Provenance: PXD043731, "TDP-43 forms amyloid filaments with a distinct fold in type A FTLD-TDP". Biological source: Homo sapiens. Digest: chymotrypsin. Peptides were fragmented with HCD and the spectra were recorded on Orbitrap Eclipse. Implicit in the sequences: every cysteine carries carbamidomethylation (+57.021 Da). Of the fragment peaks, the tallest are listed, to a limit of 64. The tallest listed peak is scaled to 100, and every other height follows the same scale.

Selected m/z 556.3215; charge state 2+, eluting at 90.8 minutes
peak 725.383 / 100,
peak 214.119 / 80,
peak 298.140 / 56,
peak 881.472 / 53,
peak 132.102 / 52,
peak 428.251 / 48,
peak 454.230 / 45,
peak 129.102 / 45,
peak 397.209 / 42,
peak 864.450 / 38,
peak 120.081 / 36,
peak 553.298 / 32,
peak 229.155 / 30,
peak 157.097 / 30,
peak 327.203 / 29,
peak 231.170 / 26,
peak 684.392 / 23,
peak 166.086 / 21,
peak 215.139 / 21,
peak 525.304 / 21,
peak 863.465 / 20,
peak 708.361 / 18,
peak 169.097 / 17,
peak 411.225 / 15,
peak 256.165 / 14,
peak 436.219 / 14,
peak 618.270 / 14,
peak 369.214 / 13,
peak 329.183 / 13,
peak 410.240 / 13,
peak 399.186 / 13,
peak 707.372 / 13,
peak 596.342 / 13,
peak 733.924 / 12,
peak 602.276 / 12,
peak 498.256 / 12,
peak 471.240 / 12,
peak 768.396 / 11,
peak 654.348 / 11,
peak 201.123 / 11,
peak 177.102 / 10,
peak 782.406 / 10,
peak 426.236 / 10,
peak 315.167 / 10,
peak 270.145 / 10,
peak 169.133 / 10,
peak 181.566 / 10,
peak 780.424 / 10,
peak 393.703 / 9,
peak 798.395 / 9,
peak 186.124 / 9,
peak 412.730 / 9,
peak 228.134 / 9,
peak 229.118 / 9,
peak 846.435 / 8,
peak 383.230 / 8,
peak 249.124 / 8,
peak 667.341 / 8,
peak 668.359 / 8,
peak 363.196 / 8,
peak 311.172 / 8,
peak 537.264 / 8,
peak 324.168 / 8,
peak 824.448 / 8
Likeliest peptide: VNITPAEVGVL
How sure: near certain
PTMs: none | Molecular formula: C50H86N12O16 | Monoisotopic mass: 1110.6285 Da | Mass error: -0.0 ppm | Cleavages seen: 9 of 10 | Protein's organism: Homo sapiens | Precursor neutral mass: 1110.628 Da | Order taken from the database: V1-N2
Marked peaks:
peak 725.383 / 100 b7,
peak 214.119 / 80 b2,
peak 298.140 / 56 PAE internal,
peak 881.472 / 53 b9,
peak 132.102 / 52 y1,
peak 428.251 / 48 b4,
peak 454.230 / 45 PAEVG internal,
peak 129.102 / 45 VG-CO internal,
peak 397.209 / 42 PAEV internal,
peak 864.450 / 38 b9-NH3,
peak 120.081 / 36 ?,
peak 553.298 / 32 PAEVGV internal,
peak 229.155 / 30 ?,
peak 157.097 / 30 VG internal,
peak 327.203 / 29 b3,
peak 231.170 / 26 y2,
peak 684.392 / 23 y7,
peak 166.086 / 21 ?,
peak 215.139 / 21 IT internal,
peak 525.304 / 21 b5,
peak 863.465 / 20 b9-H2O,
peak 708.361 / 18 b7-NH3,
peak 169.097 / 17 PA internal,
peak 411.225 / 15 b4-NH3,
peak 256.165 / 14 VGV internal,
peak 436.219 / 14 ?,
peak 618.270 / 14 ?,
peak 369.214 / 13 ?,
peak 329.183 / 13 NIT internal,
peak 410.240 / 13 b4-H2O,
peak 399.186 / 13 TPAE internal,
peak 707.372 / 13 b7-H2O,
peak 596.342 / 13 b6,
peak 733.924 / 12 ?,
peak 602.276 / 12 ?,
peak 498.256 / 12 ?,
peak 471.240 / 12 ?,
peak 768.396 / 11 ?,
peak 654.348 / 11 ?,
peak 201.123 / 11 EV-CO internal,
peak 177.102 / 10 ?,
peak 782.406 / 10 ?,
peak 426.236 / 10 NITP internal,
peak 315.167 / 10 ?,
peak 270.145 / 10 TPA internal,
peak 169.133 / 10 ?,
peak 181.566 / 10 ?,
peak 780.424 / 10 ?,
peak 393.703 / 9 ?,
peak 798.395 / 9 ?,
peak 186.124 / 9 a2,
peak 412.730 / 9 ?,
peak 228.134 / 9 NI internal,
peak 229.118 / 9 EV internal,
peak 846.435 / 8 ?,
peak 383.230 / 8 ITPA internal,
peak 249.124 / 8 ?,
peak 667.341 / 8 ?,
peak 668.359 / 8 ?,
peak 363.196 / 8 ?,
peak 311.172 / 8 NIT-H2O internal,
peak 537.264 / 8 ?,
peak 324.168 / 8 ?,
peak 824.448 / 8 b8